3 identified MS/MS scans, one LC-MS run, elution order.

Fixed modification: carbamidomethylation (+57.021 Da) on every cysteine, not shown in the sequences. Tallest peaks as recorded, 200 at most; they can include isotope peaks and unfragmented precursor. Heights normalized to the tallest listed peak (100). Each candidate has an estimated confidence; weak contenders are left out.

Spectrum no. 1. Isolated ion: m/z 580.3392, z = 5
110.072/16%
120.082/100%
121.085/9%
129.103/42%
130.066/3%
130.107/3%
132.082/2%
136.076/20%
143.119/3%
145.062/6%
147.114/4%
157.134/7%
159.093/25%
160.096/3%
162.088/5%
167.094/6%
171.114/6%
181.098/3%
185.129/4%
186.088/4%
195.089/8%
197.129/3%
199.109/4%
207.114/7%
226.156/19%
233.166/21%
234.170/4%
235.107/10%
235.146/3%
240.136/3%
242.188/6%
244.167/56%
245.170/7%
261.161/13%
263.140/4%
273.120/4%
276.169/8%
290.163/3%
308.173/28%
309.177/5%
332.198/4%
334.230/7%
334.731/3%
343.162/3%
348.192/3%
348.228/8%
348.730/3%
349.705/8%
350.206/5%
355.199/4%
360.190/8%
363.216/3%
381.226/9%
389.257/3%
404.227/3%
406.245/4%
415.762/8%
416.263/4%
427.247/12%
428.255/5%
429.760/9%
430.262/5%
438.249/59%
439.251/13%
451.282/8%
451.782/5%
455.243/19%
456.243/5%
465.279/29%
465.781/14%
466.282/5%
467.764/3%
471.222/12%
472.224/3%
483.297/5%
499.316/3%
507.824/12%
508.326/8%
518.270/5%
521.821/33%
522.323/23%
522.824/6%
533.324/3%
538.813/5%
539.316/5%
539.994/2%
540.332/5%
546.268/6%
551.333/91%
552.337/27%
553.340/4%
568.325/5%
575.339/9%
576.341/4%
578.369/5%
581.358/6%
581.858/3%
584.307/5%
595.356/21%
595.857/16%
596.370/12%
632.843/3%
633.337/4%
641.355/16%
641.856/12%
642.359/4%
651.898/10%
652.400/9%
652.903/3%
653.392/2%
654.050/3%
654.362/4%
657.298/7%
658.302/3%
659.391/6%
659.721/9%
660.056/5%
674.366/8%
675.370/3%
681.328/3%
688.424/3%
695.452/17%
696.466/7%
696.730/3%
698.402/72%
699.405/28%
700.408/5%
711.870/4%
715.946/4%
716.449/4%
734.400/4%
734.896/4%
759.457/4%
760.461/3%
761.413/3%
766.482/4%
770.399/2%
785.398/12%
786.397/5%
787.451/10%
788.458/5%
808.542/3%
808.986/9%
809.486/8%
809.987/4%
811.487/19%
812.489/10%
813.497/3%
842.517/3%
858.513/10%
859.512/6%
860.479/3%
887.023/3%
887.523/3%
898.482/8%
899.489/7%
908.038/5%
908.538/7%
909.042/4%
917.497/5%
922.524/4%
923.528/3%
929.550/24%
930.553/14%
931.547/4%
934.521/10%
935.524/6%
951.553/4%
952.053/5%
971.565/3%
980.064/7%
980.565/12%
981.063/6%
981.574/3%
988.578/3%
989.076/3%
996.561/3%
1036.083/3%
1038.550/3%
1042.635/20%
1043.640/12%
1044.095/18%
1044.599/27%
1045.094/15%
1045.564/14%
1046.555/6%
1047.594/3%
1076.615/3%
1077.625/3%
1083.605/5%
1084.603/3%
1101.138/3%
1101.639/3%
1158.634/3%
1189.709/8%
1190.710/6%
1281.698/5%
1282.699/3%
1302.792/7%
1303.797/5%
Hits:
* PKEKLVYAIFLKWPTSGQLFLGHPK, 99%
Elemental formula: C142H217N33O32
Theoretical neutral mass: 2896.6367 Da
Share of listed intensity explained: 79%
Peak annotations: 110.07 = imm H, 120.08 = imm F, 121.09 = imm F isotope, 129.10 = y(1)-H2O+, 130.11 = y(1)-H2O+ isotope, 136.08 = imm Y, 143.12 = int LG-CO, 145.06 = int SG, 147.11 = y(1)+, 157.13 = int AI-CO, 159.09 = imm W, 160.10 = imm W isotope, 167.09 = int GH-CO, 171.11 = int LG, 181.10 = int PT-H2O, 185.13 = int AI, 186.09 = int GQ, 195.09 = int GH, 199.11 = int PT, 207.11 = int YA-CO, 226.16 = b(2)+, 233.17 = int IF-CO, 234.17 = int IF-CO isotope, 235.11 = int YA, 235.15 = int VY-CO, 242.19 = int KL, 244.17 = y(2)+, 245.17 = y(2)+ isotope, 261.16 = int IF, 263.14 = int VY, 273.12 = int SGQ, 276.17 = y(5)++, 308.17 = int LGH, 309.18 = int LGH isotope, 332.20 = int AIF, 343.16 = int PTSG, 348.19 = int YAI, 348.23 = b(6)++, 348.73 = b(6)++ isotope, 349.71 = y(6)++, 350.21 = y(6)++ isotope, 355.20 = b(3)+, 363.22 = y(3)-H2O+, 381.23 = y(3)+, 389.26 = int FLK, 406.25 = y(7)++, 429.76 = b(7)++, 430.26 = b(7)++ isotope, 438.25 = y(4)+, 439.25 = y(4)+ isotope, 455.24 = int FLGH, 456.24 = int FLGH isotope, 465.28 = b(8)++, 465.78 = b(8)++ isotope, 466.28 = b(8)++ 2nd isotope, 471.22 = int PTSGQ, 472.22 = int WPTS, 483.30 = b(4)+, 521.82 = b(9)++, 522.32 = b(9)++ isotope, 522.82 = b(9)++ 2nd isotope, 551.33 = y(5)+, 552.34 = y(5)+ isotope, 553.34 = y(5)+ 2nd isotope, 575.34 = int FLKW, 576.34 = int FLKW isotope, 578.37 = b(5)-H2O+, 584.31 = int PTSGQL, 595.36 = b(10)++, 595.86 = b(10)++ isotope, 632.84 = y(12)-NH3++, 641.36 = y(12)++, 641.86 = y(12)++ isotope, 642.36 = y(12)++ 2nd isotope, 651.90 = b(11)++, 652.40 = b(11)++ isotope, 652.90 = b(11)++ 2nd isotope, 695.45 = b(6)+, 698.40 = y(6)+, 699.41 = y(6)+ isotope, 700.41 = y(6)+ 2nd isotope, 715.95 = b(12)++, 716.45 = b(12)++ isotope, 734.40 = y(13)++, 734.90 = y(13)++ isotope, 808.99 = b(13)++, 809.49 = b(13)++ isotope, 809.99 = b(13)++ 2nd isotope, 811.49 = y(7)+, 812.49 = y(7)+ isotope, 813.50 = y(7)+ 2nd isotope, 858.51 = b(7)+, 859.51 = b(7)+ isotope, 908.04 = b(15)++, 908.54 = b(15)++ isotope, 909.04 = b(15)++ 2nd isotope, 922.52 = y(8)-NH3+, 923.53 = y(8)-NH3+ isotope, 929.55 = b(8)+, 930.55 = b(8)+ isotope, 951.55 = b(16)++, 952.05 = b(16)++ isotope, 980.06 = b(17)++, 980.57 = b(17)++ isotope, 981.06 = b(17)++ 2nd isotope, 996.56 = y(9)+, 1042.64 = b(9)+, 1043.64 = b(9)+ isotope, 1044.10 = b(18)++, 1044.60 = b(18)++ isotope, 1045.09 = b(18)++ 2nd isotope, 1083.61 = y(10)+, 1084.60 = y(10)+ isotope, 1189.71 = b(10)+, 1190.71 = b(10)+ isotope, 1281.70 = y(12)+, 1282.70 = y(12)+ isotope, 1302.79 = b(11)+, 1303.80 = b(11)+ isotope

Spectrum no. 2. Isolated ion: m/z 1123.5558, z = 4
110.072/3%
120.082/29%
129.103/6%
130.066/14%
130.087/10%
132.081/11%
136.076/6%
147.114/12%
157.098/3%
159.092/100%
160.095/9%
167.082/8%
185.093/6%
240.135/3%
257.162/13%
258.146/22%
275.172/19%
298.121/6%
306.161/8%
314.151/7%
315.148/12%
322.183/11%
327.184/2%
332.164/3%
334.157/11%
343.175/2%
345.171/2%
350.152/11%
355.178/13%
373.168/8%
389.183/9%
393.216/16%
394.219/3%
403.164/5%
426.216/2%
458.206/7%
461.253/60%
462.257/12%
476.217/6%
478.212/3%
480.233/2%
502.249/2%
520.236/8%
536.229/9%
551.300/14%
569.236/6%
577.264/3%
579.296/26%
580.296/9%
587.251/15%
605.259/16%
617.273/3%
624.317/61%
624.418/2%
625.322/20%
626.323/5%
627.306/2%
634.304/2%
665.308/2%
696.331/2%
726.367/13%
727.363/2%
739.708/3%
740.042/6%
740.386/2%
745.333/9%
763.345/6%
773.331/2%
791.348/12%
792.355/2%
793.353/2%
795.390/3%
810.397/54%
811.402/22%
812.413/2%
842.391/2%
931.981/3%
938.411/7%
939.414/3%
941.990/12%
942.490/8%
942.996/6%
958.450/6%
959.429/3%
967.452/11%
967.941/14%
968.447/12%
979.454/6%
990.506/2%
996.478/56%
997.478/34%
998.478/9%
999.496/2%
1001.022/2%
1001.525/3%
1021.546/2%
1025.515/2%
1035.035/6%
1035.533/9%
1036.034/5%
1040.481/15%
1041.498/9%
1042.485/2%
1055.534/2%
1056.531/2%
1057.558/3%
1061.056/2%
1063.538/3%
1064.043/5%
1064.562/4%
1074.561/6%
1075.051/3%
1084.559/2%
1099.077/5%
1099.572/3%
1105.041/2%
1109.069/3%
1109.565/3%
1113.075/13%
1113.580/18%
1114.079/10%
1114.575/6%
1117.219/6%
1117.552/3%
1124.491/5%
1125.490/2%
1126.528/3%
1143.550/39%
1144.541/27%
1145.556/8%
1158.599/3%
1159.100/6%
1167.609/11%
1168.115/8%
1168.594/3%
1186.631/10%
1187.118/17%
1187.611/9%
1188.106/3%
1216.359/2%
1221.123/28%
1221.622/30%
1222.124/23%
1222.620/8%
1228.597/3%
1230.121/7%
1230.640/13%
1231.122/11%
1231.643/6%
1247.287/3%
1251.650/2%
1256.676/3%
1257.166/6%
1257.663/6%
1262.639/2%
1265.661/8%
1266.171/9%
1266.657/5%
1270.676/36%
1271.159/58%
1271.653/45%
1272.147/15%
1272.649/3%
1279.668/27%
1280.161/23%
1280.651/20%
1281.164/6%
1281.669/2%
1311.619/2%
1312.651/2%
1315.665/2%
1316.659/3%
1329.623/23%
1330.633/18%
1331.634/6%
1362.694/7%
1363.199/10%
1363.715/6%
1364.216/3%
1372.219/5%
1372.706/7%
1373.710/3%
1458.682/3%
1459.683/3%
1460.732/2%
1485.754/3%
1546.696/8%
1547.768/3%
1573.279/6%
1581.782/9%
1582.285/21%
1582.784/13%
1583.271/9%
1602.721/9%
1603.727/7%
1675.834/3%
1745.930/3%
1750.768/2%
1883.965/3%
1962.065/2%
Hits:
* (-17.03)-QLPAWFDQAKFGIFIHWGVFSVPSFGSEWFWWYWQK, 99%
Elemental formula: C230H288N48O48
Theoretical neutral mass: 4490.1571 Da
Share of listed intensity explained: 74%
Peak annotations: 110.07 = imm H, 120.08 = imm F, 129.10 = y(1)-H2O+, 130.09 = y(1)-NH3+, 136.08 = imm Y, 147.11 = y(1)+, 157.10 = int GV, 159.09 = imm W, 160.10 = imm W isotope, 167.08 = int PS-H2O, 185.09 = int PS, 257.16 = y(2)-H2O+, 258.15 = y(2)-NH3+, 275.17 = y(2)+, 306.16 = int WF-CO, 314.15 = int PSF-H2O, 315.15 = int WQ, 322.18 = b(3)+, 332.16 = int PSF, 334.16 = int WF, 343.18 = int WGV, 345.17 = int WW-CO, 350.15 = int WY, 355.18 = int PAW, 373.17 = int WW, 389.18 = int PSFG, 393.22 = b(4)+, 394.22 = b(4)+ isotope, 403.16 = int SEW, 461.25 = y(3)+, 462.26 = y(3)+ isotope, 476.22 = int PSFGS, 478.21 = int YWQ, 502.25 = int PAWF, 520.24 = int WFW, 536.23 = int WWY, 551.30 = a(5)+, 579.30 = b(5)+, 580.30 = b(5)+ isotope, 605.26 = int PSFGSE, 617.27 = int PAWFD, 624.32 = y(4)+, 625.32 = y(4)+ isotope, 626.32 = y(4)+ 2nd isotope, 665.31 = y(8)++, 726.37 = b(6)+, 727.36 = b(6)+ isotope, 745.33 = int PAWFDQ, 793.35 = y(11)-NH3++, 810.40 = y(5)+, 811.40 = y(5)+ isotope, 812.41 = y(5)+ 2nd isotope, 941.99 = b(16)++, 942.49 = b(16)++ isotope, 943.00 = b(16)++ 2nd isotope, 958.45 = y(14)-H2O++, 967.45 = y(14)++, 979.45 = y(6)-NH3+, 996.48 = y(6)+, 997.48 = y(6)+ isotope, 998.48 = y(6)+ 2nd isotope, 1035.04 = b(17)++, 1035.53 = b(17)++ isotope, 1036.03 = b(17)++ 2nd isotope, 1040.48 = b(9)+, 1063.54 = b(18)++, 1064.04 = b(18)++ isotope, 1113.08 = b(19)++, 1113.58 = b(19)++ isotope, 1114.08 = b(19)++ 2nd isotope, 1114.58 = b(19)++ 3rd isotope, 1126.53 = y(7)-NH3+, 1143.55 = y(7)+, 1168.59 = b(10)+, 1221.12 = b(21)-H2O++, 1221.62 = b(21)-H2O++ isotope, 1222.12 = b(21)-H2O++ 2nd isotope, 1222.62 = b(21)-H2O++ 3rd isotope, 1230.12 = b(21)++, 1270.68 = b(22)-H2O++, 1271.16 = b(22)-NH3++, 1271.65 = b(22)-NH3++ isotope, 1272.15 = b(22)-NH3++ 2nd isotope, 1272.65 = b(22)-NH3++ 3rd isotope, 1279.67 = b(22)++, 1280.16 = b(22)++ isotope, 1315.67 = b(11)+, 1316.66 = b(11)+ isotope, 1329.62 = y(8)+, 1330.63 = y(8)+ isotope, 1331.63 = y(8)+ 2nd isotope, 1362.69 = b(24)-H2O++, 1363.20 = b(24)-H2O++ isotope, 1458.68 = y(9)+, 1459.68 = y(9)+ isotope, 1460.73 = y(35)+++, 1485.75 = b(13)+, 1573.28 = b(28)-NH3++, 1581.78 = b(28)++, 1582.29 = b(28)++ isotope, 1582.78 = b(28)++ 2nd isotope, 1602.72 = y(11)+, 1603.73 = y(11)+ isotope, 1745.93 = b(15)+

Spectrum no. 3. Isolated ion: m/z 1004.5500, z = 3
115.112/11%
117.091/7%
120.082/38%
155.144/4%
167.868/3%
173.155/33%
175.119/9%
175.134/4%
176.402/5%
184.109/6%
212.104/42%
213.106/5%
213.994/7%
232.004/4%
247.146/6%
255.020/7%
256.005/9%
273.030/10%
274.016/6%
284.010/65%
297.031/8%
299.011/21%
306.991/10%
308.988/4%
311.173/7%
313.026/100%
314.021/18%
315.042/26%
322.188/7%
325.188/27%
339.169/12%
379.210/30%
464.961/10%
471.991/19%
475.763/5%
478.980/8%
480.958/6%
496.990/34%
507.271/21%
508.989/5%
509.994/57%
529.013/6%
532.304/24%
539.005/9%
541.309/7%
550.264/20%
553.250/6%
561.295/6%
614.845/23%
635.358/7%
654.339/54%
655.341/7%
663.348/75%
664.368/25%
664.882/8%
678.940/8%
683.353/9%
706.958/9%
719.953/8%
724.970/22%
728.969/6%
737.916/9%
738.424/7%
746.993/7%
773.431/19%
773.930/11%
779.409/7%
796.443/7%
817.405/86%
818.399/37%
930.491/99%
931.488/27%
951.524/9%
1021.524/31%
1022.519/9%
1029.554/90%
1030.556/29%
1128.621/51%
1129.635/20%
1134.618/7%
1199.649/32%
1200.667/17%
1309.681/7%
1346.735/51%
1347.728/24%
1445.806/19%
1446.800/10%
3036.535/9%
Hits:
* (-17.03)-QNLPNLMNLIATIFVFAVVIYFQGFR, 99%
Elemental formula: C146H219N33O34S
Theoretical neutral mass: 3010.6143 Da
Share of listed intensity explained: 53%
Peak annotations: 120.08 = imm F, 175.12 = y(1)+, 184.11 = int PN-CO, 212.10 = int PN, 213.11 = int PN isotope, 247.15 = int FV, 311.17 = a(3)+, 322.19 = y(2)+, 325.19 = int NLP, 339.17 = b(3)+, 379.21 = y(3)+, 507.27 = y(4)+, 550.26 = b(5)+, 635.36 = a(6)+, 654.34 = y(5)+, 655.34 = y(5)+ isotope, 663.35 = b(6)+, 683.35 = int PNLMNL, 817.41 = y(6)+, 930.49 = y(7)+, 931.49 = y(7)+ isotope, 1021.52 = b(9)+, 1022.52 = b(9)+ isotope, 1029.55 = y(8)+, 1030.56 = y(8)+ isotope, 1128.62 = y(9)+, 1134.62 = b(10)+, 1199.65 = y(10)+, 1346.74 = y(11)+, 1347.73 = y(11)+ isotope, 1445.81 = y(12)+, 1446.80 = y(12)+ isotope

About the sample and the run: organism=Homo sapiens. Digestion protease: trypsin. Acquired with HCD fragmentation.